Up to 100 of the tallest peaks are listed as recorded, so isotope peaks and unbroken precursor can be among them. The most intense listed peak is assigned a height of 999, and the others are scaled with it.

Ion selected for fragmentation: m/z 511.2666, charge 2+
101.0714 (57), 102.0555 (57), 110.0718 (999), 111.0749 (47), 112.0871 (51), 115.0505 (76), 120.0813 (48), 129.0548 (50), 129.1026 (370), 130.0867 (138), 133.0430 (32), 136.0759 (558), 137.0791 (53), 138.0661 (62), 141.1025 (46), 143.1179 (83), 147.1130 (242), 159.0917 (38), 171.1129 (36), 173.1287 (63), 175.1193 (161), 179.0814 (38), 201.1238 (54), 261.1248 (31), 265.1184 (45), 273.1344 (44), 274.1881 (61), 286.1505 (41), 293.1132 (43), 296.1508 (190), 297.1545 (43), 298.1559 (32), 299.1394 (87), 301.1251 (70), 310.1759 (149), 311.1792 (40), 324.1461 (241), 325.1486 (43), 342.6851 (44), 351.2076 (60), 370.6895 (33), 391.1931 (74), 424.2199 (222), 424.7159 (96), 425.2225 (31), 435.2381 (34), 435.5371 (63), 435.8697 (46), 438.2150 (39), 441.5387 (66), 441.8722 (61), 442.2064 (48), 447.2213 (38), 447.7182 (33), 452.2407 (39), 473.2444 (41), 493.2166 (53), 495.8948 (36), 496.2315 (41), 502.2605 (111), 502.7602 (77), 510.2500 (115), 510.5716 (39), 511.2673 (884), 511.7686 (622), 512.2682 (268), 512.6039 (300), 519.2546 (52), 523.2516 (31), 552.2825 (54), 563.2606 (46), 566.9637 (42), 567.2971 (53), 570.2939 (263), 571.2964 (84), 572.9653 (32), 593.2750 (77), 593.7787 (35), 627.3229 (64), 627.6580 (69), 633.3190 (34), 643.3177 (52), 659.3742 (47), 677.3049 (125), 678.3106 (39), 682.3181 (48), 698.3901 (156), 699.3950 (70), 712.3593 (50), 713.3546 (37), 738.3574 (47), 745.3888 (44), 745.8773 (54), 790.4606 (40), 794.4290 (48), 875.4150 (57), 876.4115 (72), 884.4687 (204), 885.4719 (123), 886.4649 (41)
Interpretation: HWKPYYK
Match confidence: near certain
Elemental formula: C52H68N12O10
Calculated mass: 1020.5181 Da
Precursor mass error: +0.5 ppm
From protein: Protein HEXIM1 (HEXIM1, O94992)
Neutral mass: 1020.519 Da
Fragment ions: 110.0718 H immonium, 111.0749 H immonium+i, 129.1026 y1-18, 130.0867 y1-17, 136.0759 Y immonium, 137.0791 Y immonium+i, 147.1130 y1, 159.0917 W immonium, 261.1248 int. PY, 296.1508 a2, 297.1545 a2+i, 310.1759 y2, 311.1792 y2+i, 324.1461 b2, 325.1486 b2+i, 438.2150 b6^2, 452.2407 b3, 473.2444 y3, 502.2605 precursor-18^2, 502.7602 precursor-18^2+i, 511.2673 precursor^2, 511.7686 precursor^2+i, 512.2682 precursor^2+2i, 552.2825 y4-18, 570.2939 y4, 571.2964 y4+i, 698.3901 y5, 699.3950 y5+i, 712.3593 b5, 875.4150 b6, 884.4687 y6, 885.4719 y6+i

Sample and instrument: Sample source (organism): Homo sapiens. Sample details: extract: K-GG peptide immunoprecipitation; treatment: none. Protease for the digest: trypsin. Fragmentation = HCD.